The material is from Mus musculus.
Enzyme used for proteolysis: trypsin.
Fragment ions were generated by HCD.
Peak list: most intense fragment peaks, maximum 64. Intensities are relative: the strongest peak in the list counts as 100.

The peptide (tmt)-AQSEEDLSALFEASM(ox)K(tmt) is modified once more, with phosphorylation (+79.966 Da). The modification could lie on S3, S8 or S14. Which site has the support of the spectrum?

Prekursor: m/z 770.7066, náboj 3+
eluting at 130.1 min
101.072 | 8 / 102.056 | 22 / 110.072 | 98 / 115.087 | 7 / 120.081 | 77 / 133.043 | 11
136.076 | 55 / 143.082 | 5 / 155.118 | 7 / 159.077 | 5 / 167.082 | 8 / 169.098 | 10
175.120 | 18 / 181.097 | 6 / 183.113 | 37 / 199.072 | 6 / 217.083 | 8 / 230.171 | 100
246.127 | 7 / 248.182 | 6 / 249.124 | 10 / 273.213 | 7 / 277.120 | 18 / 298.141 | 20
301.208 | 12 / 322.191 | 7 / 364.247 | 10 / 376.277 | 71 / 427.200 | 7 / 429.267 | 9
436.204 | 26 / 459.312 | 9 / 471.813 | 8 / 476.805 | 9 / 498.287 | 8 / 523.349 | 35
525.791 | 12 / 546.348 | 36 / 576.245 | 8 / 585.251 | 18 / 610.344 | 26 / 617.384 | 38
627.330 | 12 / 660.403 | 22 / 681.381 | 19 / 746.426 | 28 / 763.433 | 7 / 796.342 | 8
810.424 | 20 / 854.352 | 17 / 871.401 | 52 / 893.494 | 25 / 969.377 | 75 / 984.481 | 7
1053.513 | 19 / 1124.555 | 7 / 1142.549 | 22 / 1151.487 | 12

There is a fit between b5 at 854.352 and b6 at 969.377 and S3, and none between b5 at 854.352 and b6 at 969.377 and S8. The ions y3 at 610.344, y5 at 810.424 and b6 at 969.377 fit S3 and not S14. It is on S3, making the peptide (tmt)-AQS(ph)EEDLSALFEASM(ox)K(tmt).

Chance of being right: 0.99
Peak labels: y1 = 376.28, y3 = 610.34, y4 = 681.38, y5 = 810.42, b1 = 301.21, b2 = 429.27, b5 = 854.35, b6 = 969.38, y2-CH4SO = 459.31, y3-CH4SO = 546.35, y4-CH4SO = 617.38, y5-CH4SO = 746.43, y6-CH4SO = 893.49, b3-H3PO4 = 498.29, b4-H3PO4 = 627.33, b6-H3PO4 = 871.40, b7-H3PO4 = 984.48, b8-H2O = 1151.49, b9-H3PO4 = 1142.55, a1 = 273.21, Imm-Q = 101.07, Imm-E = 102.06, Imm-F = 120.08, intact tag = 230.17